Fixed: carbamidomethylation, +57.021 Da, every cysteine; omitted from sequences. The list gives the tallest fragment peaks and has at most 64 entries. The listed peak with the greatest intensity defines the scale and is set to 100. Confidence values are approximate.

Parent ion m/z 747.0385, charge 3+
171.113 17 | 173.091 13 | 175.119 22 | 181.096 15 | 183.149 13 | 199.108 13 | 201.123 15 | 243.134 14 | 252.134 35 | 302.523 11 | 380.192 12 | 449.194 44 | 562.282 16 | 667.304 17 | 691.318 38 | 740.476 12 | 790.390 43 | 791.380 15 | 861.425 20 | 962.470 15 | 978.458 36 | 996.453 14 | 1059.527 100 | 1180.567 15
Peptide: EHLSEALESLAPTAVELGCGR
Match confidence: 99%
Modifications: only the fixed ones | Precursor error: -0.6 ppm | Matched intensity: 85% | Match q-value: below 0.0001 | Observed mass: 2238.094 Da
Peaks accounted for: y1 (175.119), y4 (449.194), y5 (562.282), y6 (691.318), y7 (790.390), y8 (861.425), y9 (962.470), y10 (1059.527), b3 (380.192), b6 (667.304), b9 (996.453), b11 (1180.567), b9-H2O (978.458), internal AV (171.113), internal TA (173.091), internal PT-H2O (181.096), internal PT (199.108), internal LS (201.123), internal LE (243.134)

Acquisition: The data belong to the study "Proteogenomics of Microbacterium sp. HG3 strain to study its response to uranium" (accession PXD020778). Sample species: Microbacterium sp. Sample details: strain: HG3. Protease for the digest: trypsin. Instrument for these spectra: Q Exactive HF.